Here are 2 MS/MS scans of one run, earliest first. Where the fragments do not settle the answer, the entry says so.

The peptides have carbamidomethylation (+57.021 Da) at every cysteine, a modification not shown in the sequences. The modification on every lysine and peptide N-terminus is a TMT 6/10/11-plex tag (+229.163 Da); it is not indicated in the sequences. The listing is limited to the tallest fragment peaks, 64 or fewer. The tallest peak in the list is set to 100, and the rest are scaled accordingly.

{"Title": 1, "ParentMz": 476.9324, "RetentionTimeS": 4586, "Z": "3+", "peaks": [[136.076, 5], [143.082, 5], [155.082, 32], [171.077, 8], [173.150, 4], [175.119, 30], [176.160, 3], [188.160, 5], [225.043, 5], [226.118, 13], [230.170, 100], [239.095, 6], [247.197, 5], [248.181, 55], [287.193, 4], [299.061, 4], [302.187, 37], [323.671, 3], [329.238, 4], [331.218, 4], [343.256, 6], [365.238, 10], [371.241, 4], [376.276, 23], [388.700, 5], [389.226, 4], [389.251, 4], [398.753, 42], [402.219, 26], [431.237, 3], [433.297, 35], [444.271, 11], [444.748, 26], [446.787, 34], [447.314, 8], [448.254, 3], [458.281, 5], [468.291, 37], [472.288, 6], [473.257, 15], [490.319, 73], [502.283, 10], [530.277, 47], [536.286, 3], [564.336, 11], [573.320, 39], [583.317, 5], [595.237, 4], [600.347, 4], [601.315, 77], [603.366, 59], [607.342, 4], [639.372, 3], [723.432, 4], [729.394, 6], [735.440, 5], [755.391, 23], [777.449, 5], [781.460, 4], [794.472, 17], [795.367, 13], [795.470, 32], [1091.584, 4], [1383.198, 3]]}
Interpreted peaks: 376.276 y1 +K | 433.297 y2 +G | 490.319 y3 +G | 603.366 y4 +P[+15.9949] | 302.187 y4²⁺ | 287.193 b1 +G | 402.219 b2 +D | 473.257 b3 +A | 530.277 b4 +G | 601.315 b5 +A | 755.391 b7 +PG | 502.283 a4 | 573.320 a5 | 226.118 internal GAP | 230.170 intact tag
Peptide: GDAGAPGAP[+15.9949]GGK (prob. 0.90)
Calculated mass: 1427.7774 Da
Bond coverage: 10 of 11
Order taken from the database: P6-G7

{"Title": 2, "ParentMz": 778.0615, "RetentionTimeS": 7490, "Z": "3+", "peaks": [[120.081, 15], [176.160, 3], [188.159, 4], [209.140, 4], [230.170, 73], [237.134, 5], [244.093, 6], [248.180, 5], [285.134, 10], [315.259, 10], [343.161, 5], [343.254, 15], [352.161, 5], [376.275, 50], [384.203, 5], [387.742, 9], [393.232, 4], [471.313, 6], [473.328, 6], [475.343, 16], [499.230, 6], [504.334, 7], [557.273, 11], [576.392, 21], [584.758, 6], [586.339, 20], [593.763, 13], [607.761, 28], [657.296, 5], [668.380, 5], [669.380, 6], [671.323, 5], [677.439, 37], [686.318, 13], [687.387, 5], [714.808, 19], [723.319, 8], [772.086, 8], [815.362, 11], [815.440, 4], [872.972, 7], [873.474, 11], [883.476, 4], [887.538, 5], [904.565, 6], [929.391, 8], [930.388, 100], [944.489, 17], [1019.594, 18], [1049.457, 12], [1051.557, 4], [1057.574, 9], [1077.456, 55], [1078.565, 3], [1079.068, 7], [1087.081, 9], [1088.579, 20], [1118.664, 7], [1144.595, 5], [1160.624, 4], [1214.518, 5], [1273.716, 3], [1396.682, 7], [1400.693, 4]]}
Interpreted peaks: 376.275 y1 +K | 475.343 y2 +V | 576.392 y3 +T | 677.439 y4 +T | 904.565 y6 +QV | 1019.594 y7 +D | 1118.664 y8 +V | 557.273 b3 +D[-18.0106]TE | 686.318 b4 +E | 815.362 b5 +E | 930.388 b6 +D | 1077.456 b7 +F | 1214.518 b8 +H | 607.761 b8²⁺ | 657.296 b9²⁺ +V | 714.808 b10²⁺ +D | 887.538 y6-NH3 | 1049.457 a7 | 209.140 internal HV-CO | 237.134 internal HV | 244.093 internal DQ | 285.134 internal FH | 343.161 internal VDQ | 352.161 internal HVD | 384.203 internal FHV | 499.230 internal DFHV | 120.081 Imm-F | 230.170 intact tag
Peptide: D[-18.0106]TEEEDFHVDQVTTVK (prob. 0.40); else DTE[-18.0106]EEDFHVDQVTTVK (prob. 0.20); else DT[-18.0106]EEEDFHVDQVTTVK (prob. 0.15); else DTEE[-18.0106]EDFHVDQVTTVK (prob. 0.05)

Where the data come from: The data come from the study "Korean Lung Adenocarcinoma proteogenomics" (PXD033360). The sample under study is from Homo sapiens. Proteins were digested with trypsin. Fragment spectra were generated by HCD and measured on Q Exactive.